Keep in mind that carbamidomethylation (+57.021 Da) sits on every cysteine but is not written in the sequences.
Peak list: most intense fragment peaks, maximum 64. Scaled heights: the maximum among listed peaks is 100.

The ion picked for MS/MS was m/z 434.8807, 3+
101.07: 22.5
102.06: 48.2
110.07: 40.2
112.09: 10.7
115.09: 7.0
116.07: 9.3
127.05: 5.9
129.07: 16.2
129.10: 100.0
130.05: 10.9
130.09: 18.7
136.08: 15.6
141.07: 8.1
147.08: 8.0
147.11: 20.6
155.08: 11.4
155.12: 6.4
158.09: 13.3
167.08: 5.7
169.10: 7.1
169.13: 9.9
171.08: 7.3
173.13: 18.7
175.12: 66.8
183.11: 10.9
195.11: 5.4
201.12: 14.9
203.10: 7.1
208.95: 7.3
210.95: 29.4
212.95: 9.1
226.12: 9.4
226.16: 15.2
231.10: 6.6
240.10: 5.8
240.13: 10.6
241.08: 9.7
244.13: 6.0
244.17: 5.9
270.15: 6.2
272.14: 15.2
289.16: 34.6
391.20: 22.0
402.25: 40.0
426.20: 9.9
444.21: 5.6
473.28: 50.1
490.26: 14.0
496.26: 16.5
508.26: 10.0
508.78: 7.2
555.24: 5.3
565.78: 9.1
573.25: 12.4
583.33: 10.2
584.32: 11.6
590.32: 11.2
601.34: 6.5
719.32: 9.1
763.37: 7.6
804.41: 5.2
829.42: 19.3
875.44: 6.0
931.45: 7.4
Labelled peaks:
y1	175.12
y2	289.16
y3	402.25
y4	473.28
y5	601.34
b4	444.21
b5	573.25
y1-NH3	158.09
y2-NH3	272.14
y5-NH3	584.32
b2-H2O	240.13
b4-H2O	426.20
b5-H2O	555.24
immonium Q	101.07
immonium E	102.06
immonium R-NH3	112.09
Best candidate: KEGEEEQAINR (0.99)
Modifications: none; Elemental formula: C52H87N17O22; Precursor neutral mass: 1301.620 Da; Residues the ladder does not order: K1-E4

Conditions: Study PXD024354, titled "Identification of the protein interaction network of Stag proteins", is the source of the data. Species sampled: Homo sapiens. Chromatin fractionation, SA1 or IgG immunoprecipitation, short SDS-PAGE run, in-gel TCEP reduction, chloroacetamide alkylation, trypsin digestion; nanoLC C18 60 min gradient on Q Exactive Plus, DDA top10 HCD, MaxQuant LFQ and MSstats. The sample: strain: HCT116 RAD21-mAID-mClover OsTIR1; material: chromatin-bound protein immunoprecipitate. Digested with trypsin. Fragment peaks have been charge-reduced to 1+ wherever their charge could be determined.